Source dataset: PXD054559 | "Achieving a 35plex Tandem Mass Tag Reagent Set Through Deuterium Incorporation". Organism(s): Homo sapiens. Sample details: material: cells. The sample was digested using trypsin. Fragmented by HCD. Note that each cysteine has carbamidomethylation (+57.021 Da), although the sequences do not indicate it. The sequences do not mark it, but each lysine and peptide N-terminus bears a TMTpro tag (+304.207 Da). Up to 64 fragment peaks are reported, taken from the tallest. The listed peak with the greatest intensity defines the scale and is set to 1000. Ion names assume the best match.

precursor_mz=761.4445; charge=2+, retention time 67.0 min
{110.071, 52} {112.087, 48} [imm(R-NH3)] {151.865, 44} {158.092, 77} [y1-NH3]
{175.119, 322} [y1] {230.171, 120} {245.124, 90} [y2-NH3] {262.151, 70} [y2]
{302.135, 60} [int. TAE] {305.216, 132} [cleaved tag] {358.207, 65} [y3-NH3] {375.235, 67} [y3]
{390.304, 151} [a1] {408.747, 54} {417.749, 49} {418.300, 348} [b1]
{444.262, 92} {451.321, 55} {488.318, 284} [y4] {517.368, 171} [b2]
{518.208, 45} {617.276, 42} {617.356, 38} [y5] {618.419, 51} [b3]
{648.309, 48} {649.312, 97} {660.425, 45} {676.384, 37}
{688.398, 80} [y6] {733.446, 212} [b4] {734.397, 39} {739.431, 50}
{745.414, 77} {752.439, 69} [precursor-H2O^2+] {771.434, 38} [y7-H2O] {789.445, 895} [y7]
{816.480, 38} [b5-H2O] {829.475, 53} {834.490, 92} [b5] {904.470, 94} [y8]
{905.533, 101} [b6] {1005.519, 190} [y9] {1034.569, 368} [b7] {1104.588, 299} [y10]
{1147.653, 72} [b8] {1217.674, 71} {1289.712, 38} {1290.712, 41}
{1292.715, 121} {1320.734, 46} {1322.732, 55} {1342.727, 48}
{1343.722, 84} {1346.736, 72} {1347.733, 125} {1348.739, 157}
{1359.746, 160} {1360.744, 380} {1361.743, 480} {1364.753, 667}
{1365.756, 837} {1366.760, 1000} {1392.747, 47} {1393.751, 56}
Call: LVTDTAEILSR
Certainty: confident, 99%
Molecular formula: C60[13C]7H117N15[15N]2O22; Precursor error: +0.6 ppm; Intensity explained: 45%; Bonds covered: 10 of 10; From protein: Zinc fingers and homeoboxes protein 2 (ZHX2, Q9Y6X8); Position in protein: 218-228